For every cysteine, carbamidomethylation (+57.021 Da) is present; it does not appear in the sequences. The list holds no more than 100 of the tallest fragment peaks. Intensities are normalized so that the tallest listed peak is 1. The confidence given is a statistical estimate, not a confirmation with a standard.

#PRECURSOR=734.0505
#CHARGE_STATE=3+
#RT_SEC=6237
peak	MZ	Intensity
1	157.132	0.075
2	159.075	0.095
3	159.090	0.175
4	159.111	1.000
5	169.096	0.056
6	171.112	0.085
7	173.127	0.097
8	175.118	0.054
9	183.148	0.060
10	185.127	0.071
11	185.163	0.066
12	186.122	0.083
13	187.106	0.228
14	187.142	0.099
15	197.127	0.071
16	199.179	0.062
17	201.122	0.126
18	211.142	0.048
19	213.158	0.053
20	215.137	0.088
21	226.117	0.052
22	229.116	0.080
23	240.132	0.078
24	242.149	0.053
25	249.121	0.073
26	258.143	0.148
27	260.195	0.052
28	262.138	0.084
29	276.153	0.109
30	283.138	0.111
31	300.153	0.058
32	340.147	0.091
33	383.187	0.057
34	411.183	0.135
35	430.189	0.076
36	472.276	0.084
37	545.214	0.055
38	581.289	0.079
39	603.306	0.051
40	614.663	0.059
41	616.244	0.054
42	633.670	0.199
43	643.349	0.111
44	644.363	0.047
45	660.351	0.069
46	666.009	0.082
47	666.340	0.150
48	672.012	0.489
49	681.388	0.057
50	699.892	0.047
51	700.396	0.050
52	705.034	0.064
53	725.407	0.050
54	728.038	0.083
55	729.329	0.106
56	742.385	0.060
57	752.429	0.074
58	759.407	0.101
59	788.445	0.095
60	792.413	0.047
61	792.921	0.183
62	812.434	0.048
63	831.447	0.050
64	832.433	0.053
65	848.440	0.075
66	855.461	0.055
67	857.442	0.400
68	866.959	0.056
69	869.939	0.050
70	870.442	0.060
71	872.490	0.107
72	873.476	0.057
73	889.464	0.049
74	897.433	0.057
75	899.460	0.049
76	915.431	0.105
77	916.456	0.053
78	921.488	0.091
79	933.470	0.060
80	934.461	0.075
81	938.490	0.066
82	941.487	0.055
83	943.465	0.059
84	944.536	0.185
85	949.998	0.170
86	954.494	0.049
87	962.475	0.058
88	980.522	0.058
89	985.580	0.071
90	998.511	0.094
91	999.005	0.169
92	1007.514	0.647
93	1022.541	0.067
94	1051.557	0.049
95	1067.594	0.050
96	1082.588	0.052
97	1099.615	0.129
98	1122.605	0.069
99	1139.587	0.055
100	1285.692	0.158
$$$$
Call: SVN[Deamidated]GKEDAIWNLLRQAQEK, probability 0.98
Mods: deamidation on N3
Matched intensity: 57%
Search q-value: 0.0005
Residues whose order the peaks leave open: D7-A8, Q15-Q17, E18-K19
Interpreted peaks: 157.132 is int(AI-CO); 159.090 is Imm-W; 159.111 is a2; 169.096 is b2-H2O; 185.127 is int(AI); 186.122 is int(GK); 187.106 is b2; 258.143 is y2-H2O; 276.153 is y2; 300.153 is int(DAI); 430.189 is int(N[Deamidated]GKE); 603.306 is y5; 633.670 is y16^3; 643.349 is y10^2; 672.012 is y17^3; 699.892 is y11^2; 700.396 is y11^2+i; 705.034 is y18^3; 728.038 is p-H2O^3; 742.385 is y6-NH3; 759.407 is y6; 792.921 is y13^2; 848.440 is y14-H2O^2; 855.461 is y7-NH3; 857.442 is y14^2; 872.490 is y7; 915.431 is b9; 921.488 is y15^2; 941.487 is y16-NH3^2; 949.998 is y16^2; 985.580 is y8; 998.511 is y17-H2O^2; 999.005 is y17-NH3^2; 1007.514 is y17^2; 1082.588 is y9-NH3; 1099.615 is y9; 1285.692 is y10

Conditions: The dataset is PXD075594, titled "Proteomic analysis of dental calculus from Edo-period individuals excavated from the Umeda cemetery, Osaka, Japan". Calculus (<10 mg) decalcified with EDTA (Tryps-IN protocol); EDTA supernatant and washed pellet fractions digested with trypsin and Lys-C, C18 StageTip cleanup; LC-MS/MS on Orbitrap Q Exactive Plus. Experimental condition: organism: Homo sapiens; material: dental calculus (archaeological). Proteolytic enzyme: trypsin. Mass spectrometer: Q Exactive Plus. Fragmentation method: HCD.